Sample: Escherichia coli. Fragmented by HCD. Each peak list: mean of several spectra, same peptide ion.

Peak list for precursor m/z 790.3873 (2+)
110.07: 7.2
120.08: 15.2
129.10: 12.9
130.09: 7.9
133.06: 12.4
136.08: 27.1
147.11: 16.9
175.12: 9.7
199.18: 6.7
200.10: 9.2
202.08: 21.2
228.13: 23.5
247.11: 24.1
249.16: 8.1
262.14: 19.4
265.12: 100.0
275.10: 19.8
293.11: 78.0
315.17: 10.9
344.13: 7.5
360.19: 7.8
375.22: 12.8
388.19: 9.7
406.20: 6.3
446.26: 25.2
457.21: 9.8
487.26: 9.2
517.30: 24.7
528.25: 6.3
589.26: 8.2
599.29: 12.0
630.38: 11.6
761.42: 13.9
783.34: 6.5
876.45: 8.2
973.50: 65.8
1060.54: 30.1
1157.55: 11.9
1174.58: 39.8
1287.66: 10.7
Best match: EYINSPDMLAALDK [secure]
Mods: none
Calculated mass: 1578.7600 Da
Bond coverage: 12 of 13
Order not shown by the fragments: E1-Y2
Ion assignments: 129.10 = y1-H2O; 130.09 = y1-NH3; 136.08 = Y immonium; 147.11 = y1; 202.08 = NS internal; 228.13 = IN internal; 262.14 = y2; 265.12 = a2; 275.10 = b2-H2O; 293.11 = b2; 315.17 = INS internal; 344.13 = PDM internal; 375.22 = y3; 388.19 = b3-H2O; 406.20 = b3; 446.26 = y4; 457.21 = PDML internal; 487.26 = y9^2+; 517.30 = y5; 528.25 = PDMLA internal; 589.26 = b5-H2O; 599.29 = PDMLAA internal; 630.38 = y6; 761.42 = y7; 876.45 = y8; 973.50 = y9; 1060.54 = y10; 1157.55 = y11-NH3; 1174.58 = y11; 1287.66 = y12